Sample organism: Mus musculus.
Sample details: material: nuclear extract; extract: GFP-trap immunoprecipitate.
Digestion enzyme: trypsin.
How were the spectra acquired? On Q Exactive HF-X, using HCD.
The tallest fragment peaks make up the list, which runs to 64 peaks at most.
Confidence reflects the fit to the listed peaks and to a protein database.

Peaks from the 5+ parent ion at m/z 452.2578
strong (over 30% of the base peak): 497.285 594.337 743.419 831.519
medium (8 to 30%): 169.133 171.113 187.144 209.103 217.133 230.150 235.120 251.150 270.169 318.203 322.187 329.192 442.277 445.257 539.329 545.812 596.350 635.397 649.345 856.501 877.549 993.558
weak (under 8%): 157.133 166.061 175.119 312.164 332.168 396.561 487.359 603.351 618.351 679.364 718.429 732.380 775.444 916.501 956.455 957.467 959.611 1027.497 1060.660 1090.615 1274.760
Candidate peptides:
#1 AALAHPFFQDVTKPVPHLRL - high, 90%
Modified residues: none | Elemental formula: C107H165N29O25 | Theoretical neutral mass: 2256.2531 Da | Bond coverage: 6 of 19 | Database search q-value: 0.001 | Protein: Cyclin-dependent kinase 2 (Cdk2, P97377) | Residues: 327-346 | Protein's organism: Mus musculus | Measured neutral mass: 2256.253 Da
Annotation:
318.20: y5++
635.40: y5
775.44: y13++
831.52: y7
959.61: y8
1060.66: y9
1274.76: y11